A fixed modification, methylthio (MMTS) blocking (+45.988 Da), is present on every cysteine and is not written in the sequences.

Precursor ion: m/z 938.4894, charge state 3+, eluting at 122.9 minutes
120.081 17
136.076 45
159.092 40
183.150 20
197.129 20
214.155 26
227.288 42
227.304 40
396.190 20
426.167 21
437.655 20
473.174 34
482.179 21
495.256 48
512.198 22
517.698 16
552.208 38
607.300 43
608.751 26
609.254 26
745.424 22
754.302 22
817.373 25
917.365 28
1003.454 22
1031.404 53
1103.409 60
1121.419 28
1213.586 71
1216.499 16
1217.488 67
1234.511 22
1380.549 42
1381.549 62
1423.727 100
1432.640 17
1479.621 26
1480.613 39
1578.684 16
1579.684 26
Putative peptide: QLGNVIFYDLNLPLPLWHSSEETK (0.60); else anything else (0.40)
Observed mass: 2812.446 Da
Annotated peaks:
m/z 120.081: F immonium
m/z 136.076: Y immonium
m/z 159.092: W immonium
m/z 214.155: a2
m/z 396.190: b4-NH3
m/z 426.167: FYD internal
m/z 495.256: b5-NH3
m/z 607.300: y10++
m/z 817.373: y7
m/z 1003.454: y8
m/z 1213.586: y10
m/z 1423.727: y12

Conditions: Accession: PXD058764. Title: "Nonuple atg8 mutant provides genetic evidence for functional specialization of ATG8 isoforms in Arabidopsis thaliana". The sample was taken from Arabidopsis thaliana. The enzyme used for digestion was trypsin. The peptide ions were fragmented by HCD; the mass spectrometer was Orbitrap Exploris 480.